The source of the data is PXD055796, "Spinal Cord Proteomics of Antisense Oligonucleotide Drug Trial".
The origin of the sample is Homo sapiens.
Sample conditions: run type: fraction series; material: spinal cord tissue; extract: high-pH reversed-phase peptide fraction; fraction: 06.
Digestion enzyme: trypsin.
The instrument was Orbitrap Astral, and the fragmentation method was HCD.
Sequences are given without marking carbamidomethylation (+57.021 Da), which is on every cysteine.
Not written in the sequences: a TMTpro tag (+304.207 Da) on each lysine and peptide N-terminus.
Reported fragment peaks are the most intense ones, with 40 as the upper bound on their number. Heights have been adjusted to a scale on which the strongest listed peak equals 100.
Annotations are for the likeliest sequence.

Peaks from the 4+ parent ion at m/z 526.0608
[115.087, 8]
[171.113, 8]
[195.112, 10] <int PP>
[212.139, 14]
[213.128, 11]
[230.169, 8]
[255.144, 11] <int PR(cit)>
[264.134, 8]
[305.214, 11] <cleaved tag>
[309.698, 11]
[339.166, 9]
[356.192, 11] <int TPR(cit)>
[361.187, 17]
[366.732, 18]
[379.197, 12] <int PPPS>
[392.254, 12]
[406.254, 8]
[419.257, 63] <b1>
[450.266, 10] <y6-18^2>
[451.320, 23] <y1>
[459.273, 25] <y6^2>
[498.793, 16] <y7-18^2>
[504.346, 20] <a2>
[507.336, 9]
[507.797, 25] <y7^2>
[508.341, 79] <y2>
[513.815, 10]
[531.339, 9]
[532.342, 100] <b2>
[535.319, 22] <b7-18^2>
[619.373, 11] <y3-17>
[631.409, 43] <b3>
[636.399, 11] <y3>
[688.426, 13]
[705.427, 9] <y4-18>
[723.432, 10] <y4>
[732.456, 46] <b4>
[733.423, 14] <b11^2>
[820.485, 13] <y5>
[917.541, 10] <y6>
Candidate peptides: {"NIVTPR(cit)TPPPSQGK": "probable"}
Modifications: citrullination on R6; Measured neutral mass: 2100.214 Da; Stretches of unproven order: P5-T7